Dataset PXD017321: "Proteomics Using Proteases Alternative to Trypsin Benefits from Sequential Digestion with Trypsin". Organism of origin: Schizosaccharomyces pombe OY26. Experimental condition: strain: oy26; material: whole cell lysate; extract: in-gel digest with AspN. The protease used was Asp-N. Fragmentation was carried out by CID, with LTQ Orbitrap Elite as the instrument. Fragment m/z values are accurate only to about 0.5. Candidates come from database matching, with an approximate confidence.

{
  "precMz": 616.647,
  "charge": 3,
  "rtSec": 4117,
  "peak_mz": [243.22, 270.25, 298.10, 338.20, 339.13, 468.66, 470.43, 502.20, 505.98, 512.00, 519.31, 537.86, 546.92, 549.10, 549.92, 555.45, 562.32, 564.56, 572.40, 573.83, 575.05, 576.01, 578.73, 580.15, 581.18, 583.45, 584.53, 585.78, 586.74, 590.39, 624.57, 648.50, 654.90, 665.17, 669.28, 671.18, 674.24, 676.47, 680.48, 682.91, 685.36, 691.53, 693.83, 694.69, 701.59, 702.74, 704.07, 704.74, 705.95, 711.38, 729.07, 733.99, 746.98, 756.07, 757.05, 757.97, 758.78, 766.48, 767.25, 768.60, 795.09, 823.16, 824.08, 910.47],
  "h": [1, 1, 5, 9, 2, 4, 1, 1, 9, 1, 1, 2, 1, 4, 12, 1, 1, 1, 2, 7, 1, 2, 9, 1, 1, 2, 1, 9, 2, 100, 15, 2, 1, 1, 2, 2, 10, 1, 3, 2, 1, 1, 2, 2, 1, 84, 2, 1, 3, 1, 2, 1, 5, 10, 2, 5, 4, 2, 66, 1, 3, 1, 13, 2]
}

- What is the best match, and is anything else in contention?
  #1 DSLEGVTHALRTTEYR, probability 99%

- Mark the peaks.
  {"338.20": "y2", "669.28": "y5", "573.83": "y9++", "624.57": "y10++", "702.74": "y12++", "468.66": "y12+++", "767.25": "y13++", "578.73": "y15+++", "590.39": "b11++", "756.07": "b14++", "757.97": "y13-H2O++", "298.10": "b3-H2O", "746.98": "b14-H2O++", "674.24": "y11++ or a7"}